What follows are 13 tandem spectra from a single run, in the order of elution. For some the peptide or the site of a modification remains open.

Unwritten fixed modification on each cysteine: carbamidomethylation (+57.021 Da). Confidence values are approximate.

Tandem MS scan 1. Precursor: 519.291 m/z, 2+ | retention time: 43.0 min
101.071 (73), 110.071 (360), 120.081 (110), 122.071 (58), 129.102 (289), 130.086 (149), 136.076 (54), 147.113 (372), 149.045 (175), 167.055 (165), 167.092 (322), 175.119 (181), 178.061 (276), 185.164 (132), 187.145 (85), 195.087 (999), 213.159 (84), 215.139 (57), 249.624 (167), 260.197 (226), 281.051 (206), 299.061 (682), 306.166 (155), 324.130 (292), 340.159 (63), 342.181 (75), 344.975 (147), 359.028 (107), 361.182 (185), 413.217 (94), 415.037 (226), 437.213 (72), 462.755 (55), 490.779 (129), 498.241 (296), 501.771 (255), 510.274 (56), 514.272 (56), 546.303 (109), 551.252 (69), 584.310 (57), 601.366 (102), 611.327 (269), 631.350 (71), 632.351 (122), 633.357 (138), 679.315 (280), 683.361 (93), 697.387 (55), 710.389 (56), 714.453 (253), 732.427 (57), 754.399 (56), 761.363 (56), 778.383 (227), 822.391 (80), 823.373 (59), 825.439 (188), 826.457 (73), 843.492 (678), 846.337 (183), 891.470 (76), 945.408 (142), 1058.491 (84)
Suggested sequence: GHELNQVLK - 99%
Peak assignments: 101.07: Imm-Q | 110.07: Imm-H | 129.10: y1-H2O | 130.09: y1-NH3 | 147.11: y1 | 167.09: a2 | 185.16: internal-VL-CO | 195.09: b2 | 213.16: internal-VL | 260.20: y2 | 324.13: b3 | 340.16: b6^2 | 437.21: b4 | 490.78: y8^2 | 551.25: b5 | 601.37: y5 | 679.32: b6 | 714.45: y6 | 761.36: b7-NH3 | 778.38: b7 | 843.49: y7 | 891.47: b8
Probably mixed in: EDCRDVAVLHGER (3+), giving 175.12: y1 | 361.18: y3 | 498.24: y4 | 611.33: y5 | 710.39: y6 | 846.34: b7 | 945.41: b8 | 1058.49: b9

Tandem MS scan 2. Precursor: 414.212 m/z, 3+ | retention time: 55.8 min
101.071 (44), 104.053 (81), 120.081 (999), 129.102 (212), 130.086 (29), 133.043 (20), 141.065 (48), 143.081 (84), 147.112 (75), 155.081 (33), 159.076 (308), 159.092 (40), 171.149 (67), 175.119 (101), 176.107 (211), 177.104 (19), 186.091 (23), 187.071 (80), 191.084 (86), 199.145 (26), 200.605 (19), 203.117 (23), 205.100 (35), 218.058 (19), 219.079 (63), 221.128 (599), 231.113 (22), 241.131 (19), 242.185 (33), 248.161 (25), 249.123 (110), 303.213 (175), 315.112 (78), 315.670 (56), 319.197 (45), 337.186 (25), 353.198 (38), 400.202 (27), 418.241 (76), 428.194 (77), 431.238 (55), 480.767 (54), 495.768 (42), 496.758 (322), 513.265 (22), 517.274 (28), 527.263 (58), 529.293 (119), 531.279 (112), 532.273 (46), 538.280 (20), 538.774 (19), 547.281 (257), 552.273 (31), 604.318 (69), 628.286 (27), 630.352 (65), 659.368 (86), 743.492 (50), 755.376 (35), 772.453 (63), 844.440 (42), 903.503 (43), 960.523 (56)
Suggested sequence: FTMTRPQGFR - 99%
Peak assignments: 101.07: Imm-Q | 104.05: Imm-M | 120.08: Imm-F | 175.12: y1 | 221.13: a2 | 231.11: b2-H2O | 249.12: b2 | 431.24: y7^2 | 496.76: y8^2 | 538.28: y9-H2O^2 | 547.28: y9^2 | 604.32: y5 | 844.44: y7-NH3
Probably mixed in: TFSMIKPDATK (3+), giving 147.11: y1 | 248.16: y2 | 319.20: y3 | 531.28: y5 | 659.37: y6 | 772.45: y7

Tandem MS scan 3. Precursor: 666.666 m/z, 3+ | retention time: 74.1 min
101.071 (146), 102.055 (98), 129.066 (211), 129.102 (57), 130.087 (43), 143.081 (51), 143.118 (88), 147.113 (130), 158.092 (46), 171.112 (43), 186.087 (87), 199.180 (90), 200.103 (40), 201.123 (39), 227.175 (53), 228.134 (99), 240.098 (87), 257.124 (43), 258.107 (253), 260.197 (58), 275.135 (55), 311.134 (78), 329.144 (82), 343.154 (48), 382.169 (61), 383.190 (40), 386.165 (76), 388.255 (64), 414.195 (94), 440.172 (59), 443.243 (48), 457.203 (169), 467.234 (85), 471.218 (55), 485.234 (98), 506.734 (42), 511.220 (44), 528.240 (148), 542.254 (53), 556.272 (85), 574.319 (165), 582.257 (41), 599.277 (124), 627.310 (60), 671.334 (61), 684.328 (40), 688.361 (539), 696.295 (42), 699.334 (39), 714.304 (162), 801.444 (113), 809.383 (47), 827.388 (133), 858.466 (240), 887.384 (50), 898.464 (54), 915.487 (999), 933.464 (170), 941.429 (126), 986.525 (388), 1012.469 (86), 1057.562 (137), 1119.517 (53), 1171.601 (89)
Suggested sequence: GAEQAAADINAAGGINGEQIK - 99%
Peak assignments: 101.07: a2 | 102.06: Imm-E | 129.07: b2 | 129.10: y1-H2O | 130.09: y1-NH3 | 143.08: internal-AA | 143.12: internal-GI-CO | 147.11: y1 | 158.09: internal-NA-CO | 171.11: internal-GI | 186.09: internal-NA | 200.10: internal-QA | 228.13: internal-IN | 240.10: b3-H2O | 257.12: internal-NAA | 258.11: b3 | 260.20: y2 | 311.13: internal-AEQ-H2O | 329.14: internal-AEQ | 386.17: b4 | 388.26: y3 | 414.20: internal-ADIN | 440.17: b5-NH3 | 457.20: b5 | 528.24: b6 | 574.32: y5 | 582.26: b7-NH3 | 599.28: b7 | 671.33: y6-NH3 | 688.36: y6 | 696.30: b8-H2O | 714.30: b8 | 801.44: y7 | 809.38: b9-H2O | 827.39: b9 | 858.47: y8 | 898.46: y9-NH3 | 915.49: y9 | 941.43: b10 | 986.53: y10 | 1012.47: b11 | 1057.56: y11 | 1171.60: y12

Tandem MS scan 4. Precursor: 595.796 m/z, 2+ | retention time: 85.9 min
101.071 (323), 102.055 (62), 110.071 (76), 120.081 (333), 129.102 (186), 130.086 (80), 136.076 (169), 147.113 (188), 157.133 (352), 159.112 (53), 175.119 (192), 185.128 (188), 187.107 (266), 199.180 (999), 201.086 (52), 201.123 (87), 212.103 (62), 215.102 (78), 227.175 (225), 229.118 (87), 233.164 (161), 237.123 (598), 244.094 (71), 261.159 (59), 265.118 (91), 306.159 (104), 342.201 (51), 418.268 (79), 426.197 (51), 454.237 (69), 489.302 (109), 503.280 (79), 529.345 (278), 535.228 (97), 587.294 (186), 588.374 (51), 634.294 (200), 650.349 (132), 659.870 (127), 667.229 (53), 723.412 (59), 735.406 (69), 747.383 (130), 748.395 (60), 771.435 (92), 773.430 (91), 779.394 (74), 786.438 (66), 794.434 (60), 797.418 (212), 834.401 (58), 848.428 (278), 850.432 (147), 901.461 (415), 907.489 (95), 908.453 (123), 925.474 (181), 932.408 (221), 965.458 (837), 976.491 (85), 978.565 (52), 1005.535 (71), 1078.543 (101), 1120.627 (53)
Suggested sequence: DVQTLVNDMR - 90%
Peak assignments: 101.07: Imm-Q | 175.12: y1 | 187.11: a2 | 215.10: b2 | 306.16: y2 | 426.20: b4-H2O | 535.23: y4 | 634.29: y5 | 747.38: y6 | 848.43: y7 | 976.49: y8

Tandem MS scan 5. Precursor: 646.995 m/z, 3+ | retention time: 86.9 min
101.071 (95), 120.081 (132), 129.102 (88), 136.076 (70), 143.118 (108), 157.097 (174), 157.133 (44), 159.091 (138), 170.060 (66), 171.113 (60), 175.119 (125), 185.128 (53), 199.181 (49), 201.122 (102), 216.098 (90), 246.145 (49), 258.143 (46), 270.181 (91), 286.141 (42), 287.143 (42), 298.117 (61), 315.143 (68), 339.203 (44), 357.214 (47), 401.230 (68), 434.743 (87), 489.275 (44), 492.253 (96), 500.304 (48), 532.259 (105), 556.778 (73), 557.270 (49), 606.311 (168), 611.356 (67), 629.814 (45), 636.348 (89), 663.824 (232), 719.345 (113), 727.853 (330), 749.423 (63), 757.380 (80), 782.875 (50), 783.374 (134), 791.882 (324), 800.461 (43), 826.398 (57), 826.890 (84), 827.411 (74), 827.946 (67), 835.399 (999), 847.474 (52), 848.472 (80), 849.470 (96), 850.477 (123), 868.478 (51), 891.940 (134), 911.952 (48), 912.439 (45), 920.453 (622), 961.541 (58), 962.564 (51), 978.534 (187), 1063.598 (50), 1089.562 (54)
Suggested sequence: VGLSQQDVEDRFGGLYR - 99%
Peak assignments: 101.07: Imm-Q | 120.08: Imm-F | 129.10: a2 | 136.08: Imm-Y | 143.12: internal-GL-CO | 157.10: b2 | 171.11: internal-GL | 175.12: y1 | 201.12: internal-LS | 216.10: internal-SQ | 258.14: internal-GLS | 270.18: b3 | 339.20: b4-H2O | 357.21: b4 | 434.74: y7^2 | 492.25: y8^2 | 556.78: y9^2 | 557.27: y14^3 | 606.31: y10^2 | 663.82: y11^2 | 719.35: y12-NH3^2 | 727.85: y12^2 | 782.88: y13-H2O^2 | 783.37: y13-NH3^2 | 791.88: y13^2 | 826.40: y14-H2O^2 | 826.89: y14-NH3^2 | 835.40: y14^2 | 868.48: y7 | 891.94: y15^2 | 920.45: y16^2
Probably mixed in: WQQTLFGGVTR (2+), giving 315.14: b2 | 489.28: y5 | 636.35: y6 | 850.48: y8 | 978.53: y9

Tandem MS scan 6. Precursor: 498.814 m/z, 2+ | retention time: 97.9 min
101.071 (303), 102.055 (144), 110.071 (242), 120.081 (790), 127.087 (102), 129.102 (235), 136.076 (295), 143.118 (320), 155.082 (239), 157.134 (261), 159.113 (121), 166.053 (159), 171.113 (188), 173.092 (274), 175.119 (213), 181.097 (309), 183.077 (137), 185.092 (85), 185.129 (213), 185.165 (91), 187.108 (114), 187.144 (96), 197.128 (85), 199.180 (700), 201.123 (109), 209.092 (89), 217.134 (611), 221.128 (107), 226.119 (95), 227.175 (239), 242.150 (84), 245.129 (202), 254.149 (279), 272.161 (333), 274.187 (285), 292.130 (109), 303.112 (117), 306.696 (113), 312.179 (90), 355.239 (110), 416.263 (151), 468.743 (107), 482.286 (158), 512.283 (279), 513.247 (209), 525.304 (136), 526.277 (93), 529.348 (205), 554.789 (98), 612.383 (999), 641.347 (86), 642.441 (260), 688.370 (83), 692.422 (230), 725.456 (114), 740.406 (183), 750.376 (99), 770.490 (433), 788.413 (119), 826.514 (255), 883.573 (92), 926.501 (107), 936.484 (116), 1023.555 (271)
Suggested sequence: GITLPLGGLR - 90%
Peak assignments: 143.12: a2 | 171.11: b2 | 175.12: y1 | 254.15: b3-H2O | 272.16: b3 | 306.70: y6^2 | 612.38: y6 | 826.51: y8
Probably mixed in: ILQLLAVAR (2+), giving 227.18: b2 | 416.26: y4 | 529.35: y5 | 770.49: y7 | 883.57: y8

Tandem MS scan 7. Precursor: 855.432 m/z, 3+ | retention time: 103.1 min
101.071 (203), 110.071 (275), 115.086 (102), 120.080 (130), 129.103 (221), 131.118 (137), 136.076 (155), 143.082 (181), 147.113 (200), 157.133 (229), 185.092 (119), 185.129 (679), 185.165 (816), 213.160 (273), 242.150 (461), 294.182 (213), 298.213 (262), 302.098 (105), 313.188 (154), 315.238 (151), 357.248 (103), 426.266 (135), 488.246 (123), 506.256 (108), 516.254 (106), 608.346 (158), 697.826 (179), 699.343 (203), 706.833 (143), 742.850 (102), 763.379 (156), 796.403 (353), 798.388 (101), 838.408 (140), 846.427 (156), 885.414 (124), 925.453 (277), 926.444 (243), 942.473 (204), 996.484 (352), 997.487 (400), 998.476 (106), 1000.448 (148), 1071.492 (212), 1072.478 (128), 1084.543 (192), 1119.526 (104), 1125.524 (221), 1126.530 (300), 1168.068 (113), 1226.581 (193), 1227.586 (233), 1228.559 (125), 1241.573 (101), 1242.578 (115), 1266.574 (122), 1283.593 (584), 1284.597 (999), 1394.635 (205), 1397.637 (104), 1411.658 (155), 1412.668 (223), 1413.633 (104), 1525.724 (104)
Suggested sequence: AASPAGAYLIGHDVAVADFNQYGTR - 90%
Peak assignments: 101.07: Imm-Q | 110.07: Imm-H | 115.09: a2 | 120.08: Imm-F | 136.08: Imm-Y | 143.08: b2 | 885.41: y7 | 1000.45: y8 | 1071.49: y9 | 1168.07: y22^2 | 1241.57: y11 | 1242.58: y11 iso1
Probably mixed in: IALQGTEAEGMSNLFK (2+), giving 147.11: y1 | 185.13: b2 | 294.18: y2 | 298.21: b3 | 426.27: b4 | 796.40: y7 | 996.48: y9 | 1125.52: y10 | 1283.59: y12

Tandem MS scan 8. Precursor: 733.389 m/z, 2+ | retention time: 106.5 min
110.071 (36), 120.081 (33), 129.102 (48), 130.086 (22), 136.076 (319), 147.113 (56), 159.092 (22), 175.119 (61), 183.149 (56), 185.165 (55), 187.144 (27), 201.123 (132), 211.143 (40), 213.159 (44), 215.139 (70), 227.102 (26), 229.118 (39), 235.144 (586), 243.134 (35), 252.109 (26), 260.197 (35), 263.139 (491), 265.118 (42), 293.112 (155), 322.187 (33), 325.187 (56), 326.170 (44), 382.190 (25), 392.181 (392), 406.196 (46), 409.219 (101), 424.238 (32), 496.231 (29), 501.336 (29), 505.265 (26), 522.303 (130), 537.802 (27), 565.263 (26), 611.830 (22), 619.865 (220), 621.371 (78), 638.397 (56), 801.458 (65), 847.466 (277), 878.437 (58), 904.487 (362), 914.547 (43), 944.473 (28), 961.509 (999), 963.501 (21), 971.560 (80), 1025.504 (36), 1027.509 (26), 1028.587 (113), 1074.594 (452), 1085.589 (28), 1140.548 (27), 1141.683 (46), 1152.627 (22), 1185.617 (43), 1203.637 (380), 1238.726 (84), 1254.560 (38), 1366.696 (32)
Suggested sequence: VYELGGPEVLSFR - 99%
Peak assignments: 120.08: Imm-F | 136.08: Imm-Y | 175.12: y1 | 185.17: internal-VL-CO | 201.12: internal-LS | 213.16: internal-VL | 215.14: internal-EL-CO | 227.10: internal-PE | 235.14: a2 | 243.13: internal-EL | 263.14: b2 | 265.12: internal-YE-CO | 293.11: internal-YE | 322.19: y2 | 325.19: internal-LGGP | 392.18: b3 | 406.20: internal-YEL | 409.22: y3 | 424.24: y7^2 | 505.27: b4 | 522.30: y4 | 537.80: y10^2 | 621.37: y5 | 847.47: y7 | 904.49: y8 | 944.47: b9 | 961.51: y9 | 1074.59: y10 | 1185.62: y11-H2O | 1203.64: y11 | 1366.70: y12
Probably mixed in: DLPLNLYHIQLK (2+), giving 147.11: y1 | 229.12: b2 | 260.20: y2 | 326.17: b3 | 501.34: y4 | 638.40: y5 | 801.46: y6 | 914.55: y7 | 1028.59: y8 | 1238.73: y10

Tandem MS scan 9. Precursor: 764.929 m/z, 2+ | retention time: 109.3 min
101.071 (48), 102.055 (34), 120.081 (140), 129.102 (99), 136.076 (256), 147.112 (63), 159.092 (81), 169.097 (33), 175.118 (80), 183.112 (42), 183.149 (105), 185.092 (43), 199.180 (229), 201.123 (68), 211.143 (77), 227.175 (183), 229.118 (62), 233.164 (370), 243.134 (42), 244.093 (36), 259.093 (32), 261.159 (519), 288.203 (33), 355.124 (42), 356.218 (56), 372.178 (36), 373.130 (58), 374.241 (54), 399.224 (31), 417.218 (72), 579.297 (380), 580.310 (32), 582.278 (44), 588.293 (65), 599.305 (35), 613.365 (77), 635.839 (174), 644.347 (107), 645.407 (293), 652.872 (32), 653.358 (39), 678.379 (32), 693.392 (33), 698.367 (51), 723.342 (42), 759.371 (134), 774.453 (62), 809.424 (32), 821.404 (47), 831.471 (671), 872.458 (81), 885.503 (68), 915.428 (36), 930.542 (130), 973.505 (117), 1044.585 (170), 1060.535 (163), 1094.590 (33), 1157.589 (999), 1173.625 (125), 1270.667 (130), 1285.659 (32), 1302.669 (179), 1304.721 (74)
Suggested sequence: LLEENVGEPLFLR - 90%
Peak assignments: 102.06: Imm-E | 120.08: Imm-F | 175.12: y1 | 199.18: a2 | 227.18: b2 | 288.20: y2 | 356.22: b3 | 372.18: internal-LEE | 582.28: b5-NH3 | 599.31: b5 | 645.41: y5 | 698.37: b6 | 774.45: y6 | 831.47: y7 | 930.54: y8 | 1044.59: y9 | 1173.63: y10 | 1285.66: y11-NH3 | 1302.67: y11
Probably mixed in: FILPSTLDNLGQGR (2+), giving 261.16: b2 | 374.24: b3 | 417.22: y4 | 644.35: y6 | 759.37: y7 | 872.46: y8 | 973.51: y9 | 1060.54: y10 | 1157.59: y11 | 1270.67: y12

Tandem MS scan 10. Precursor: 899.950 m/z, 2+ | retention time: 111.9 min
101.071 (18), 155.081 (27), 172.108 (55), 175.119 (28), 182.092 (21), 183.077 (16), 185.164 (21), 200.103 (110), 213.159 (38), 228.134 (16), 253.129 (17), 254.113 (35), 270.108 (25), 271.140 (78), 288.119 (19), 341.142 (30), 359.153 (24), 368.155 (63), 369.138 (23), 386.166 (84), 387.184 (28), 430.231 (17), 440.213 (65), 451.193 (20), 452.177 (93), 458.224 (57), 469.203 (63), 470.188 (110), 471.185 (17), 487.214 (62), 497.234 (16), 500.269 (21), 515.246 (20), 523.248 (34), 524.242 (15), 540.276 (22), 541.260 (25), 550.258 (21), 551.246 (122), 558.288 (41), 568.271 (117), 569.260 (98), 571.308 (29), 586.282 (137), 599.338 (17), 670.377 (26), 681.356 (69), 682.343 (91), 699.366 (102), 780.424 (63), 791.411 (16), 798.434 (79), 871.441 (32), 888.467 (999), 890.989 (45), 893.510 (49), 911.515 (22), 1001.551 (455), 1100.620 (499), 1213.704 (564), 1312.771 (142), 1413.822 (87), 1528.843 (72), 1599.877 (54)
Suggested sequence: VLASCCNTPIFLEFK - 60%
Peak assignments: 185.16: a2 | 213.16: b2 | 893.51: y7
Probably mixed in: QAADTVIVIPNQNLFR (2+), giving 175.12: y1 | 200.10: b2 | 271.14: b3 | 386.17: b4 | 487.21: b5 | 586.28: b6 | 699.37: b7 | 791.41: y6 | 798.43: b8 | 888.47: y7 | 911.52: b9 | 1001.55: y8 | 1100.62: y9 | 1213.70: y10 | 1312.77: y11 | 1413.82: y12 | 1528.84: y13 | 1599.88: y14

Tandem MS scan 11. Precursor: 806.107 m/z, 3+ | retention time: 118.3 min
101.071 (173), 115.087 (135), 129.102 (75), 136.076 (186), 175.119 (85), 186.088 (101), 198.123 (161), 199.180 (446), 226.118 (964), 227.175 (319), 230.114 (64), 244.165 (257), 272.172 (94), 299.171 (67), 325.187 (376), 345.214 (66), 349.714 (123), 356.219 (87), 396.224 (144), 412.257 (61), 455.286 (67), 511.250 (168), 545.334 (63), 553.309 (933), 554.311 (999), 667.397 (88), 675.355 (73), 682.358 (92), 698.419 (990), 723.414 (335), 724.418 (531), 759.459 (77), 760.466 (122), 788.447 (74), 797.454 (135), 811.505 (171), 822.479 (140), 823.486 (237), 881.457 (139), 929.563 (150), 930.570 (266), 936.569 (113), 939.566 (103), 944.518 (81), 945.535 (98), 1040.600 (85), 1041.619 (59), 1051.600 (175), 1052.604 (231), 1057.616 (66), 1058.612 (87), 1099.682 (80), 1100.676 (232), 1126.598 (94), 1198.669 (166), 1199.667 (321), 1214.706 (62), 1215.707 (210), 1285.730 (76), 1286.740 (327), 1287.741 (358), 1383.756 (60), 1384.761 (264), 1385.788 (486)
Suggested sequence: LLEVVEKAEDYSTQIPLELAR - 90%
Peak assignments: 101.07: Imm-Q | 136.08: Imm-Y | 175.12: y1 | 199.18: a2 | 227.18: b2 | 349.71: y6^2 | 356.22: b3 | 455.29: b4 | 698.42: y6 | 939.57: y8 | 1040.60: y9 | 1126.60: b10
Probably mixed in: LLGQFDLVGLPPSPR (2+), giving 272.17: y2 | 412.26: b4 | 553.31: y5 | 723.41: y7 | 822.48: y8

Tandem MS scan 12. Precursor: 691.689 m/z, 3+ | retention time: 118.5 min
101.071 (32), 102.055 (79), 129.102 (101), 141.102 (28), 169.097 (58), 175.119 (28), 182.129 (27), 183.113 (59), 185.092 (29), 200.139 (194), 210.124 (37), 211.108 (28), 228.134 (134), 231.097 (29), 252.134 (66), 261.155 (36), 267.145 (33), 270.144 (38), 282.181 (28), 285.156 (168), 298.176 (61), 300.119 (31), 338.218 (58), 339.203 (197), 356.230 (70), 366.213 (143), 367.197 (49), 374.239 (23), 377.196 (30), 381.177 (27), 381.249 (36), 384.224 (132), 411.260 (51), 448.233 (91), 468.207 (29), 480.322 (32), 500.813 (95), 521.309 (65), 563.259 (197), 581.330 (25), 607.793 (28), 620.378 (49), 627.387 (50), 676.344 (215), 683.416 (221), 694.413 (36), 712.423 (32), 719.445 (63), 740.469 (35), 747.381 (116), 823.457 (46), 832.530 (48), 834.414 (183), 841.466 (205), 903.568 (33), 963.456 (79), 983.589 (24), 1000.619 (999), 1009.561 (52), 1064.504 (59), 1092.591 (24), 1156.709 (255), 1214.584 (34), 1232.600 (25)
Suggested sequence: SPLLSTLEPATESAIDAAMR - 99%
Peak assignments: 102.06: Imm-E | 175.12: y1 | 185.09: b2 | 252.13: internal-PAT-H2O | 270.14: internal-PAT | 298.18: b3 | 377.20: y3 | 411.26: b4 | 448.23: y4 | 563.26: y5 | 581.33: b6-H2O | 607.79: y12-H2O^2 | 676.34: y6 | 694.41: b7-H2O | 712.42: b7 | 747.38: y7 | 823.46: b8-H2O | 834.41: y8 | 841.47: b8 | 963.46: y9 | 1009.56: b10 | 1064.50: y10 | 1092.59: b11-H2O | 1214.58: y12-H2O | 1232.60: y12
Probably mixed in: QVGVPAIVVFLNK (2+), giving 228.13: b2 | 261.16: y2 | 285.16: b3 | 374.24: y3 | 384.22: b4 | 521.31: y4 | 620.38: y5 | 719.45: y6 | 832.53: y7 | 903.57: y8 | 1000.62: y9 | 1156.71: y11

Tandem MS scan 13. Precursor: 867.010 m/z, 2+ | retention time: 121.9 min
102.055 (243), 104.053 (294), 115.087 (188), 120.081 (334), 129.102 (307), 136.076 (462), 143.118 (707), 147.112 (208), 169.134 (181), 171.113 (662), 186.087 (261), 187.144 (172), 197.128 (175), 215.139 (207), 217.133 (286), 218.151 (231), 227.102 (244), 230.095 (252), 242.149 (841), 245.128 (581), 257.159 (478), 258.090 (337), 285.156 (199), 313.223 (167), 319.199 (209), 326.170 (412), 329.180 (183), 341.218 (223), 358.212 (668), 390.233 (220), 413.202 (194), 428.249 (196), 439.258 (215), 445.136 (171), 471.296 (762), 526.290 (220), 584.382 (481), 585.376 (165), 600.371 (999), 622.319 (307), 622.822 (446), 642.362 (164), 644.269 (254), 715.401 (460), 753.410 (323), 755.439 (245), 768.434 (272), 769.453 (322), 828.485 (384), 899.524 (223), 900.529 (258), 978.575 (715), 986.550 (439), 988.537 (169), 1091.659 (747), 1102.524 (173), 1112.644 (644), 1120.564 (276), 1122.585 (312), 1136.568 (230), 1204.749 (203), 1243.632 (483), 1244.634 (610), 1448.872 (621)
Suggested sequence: GAGVPFILLPPPSAIGAR - 90%
Peak assignments: 120.08: Imm-F | 186.09: b3 | 257.16: a4 | 285.16: b4 | 642.36: b7 | 755.44: b8 | 768.43: y8 | 978.58: y10 | 1091.66: y11 | 1204.75: y12 | 1448.87: y14

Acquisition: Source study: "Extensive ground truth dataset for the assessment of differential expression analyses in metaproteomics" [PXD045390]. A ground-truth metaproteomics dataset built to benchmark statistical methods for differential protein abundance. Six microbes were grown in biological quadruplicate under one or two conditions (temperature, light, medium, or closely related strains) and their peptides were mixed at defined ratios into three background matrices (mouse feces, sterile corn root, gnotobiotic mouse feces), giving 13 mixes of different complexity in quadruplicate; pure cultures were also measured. Protein digestion was performed with trypsin. Setup: Orbitrap Exploris 480, HCD.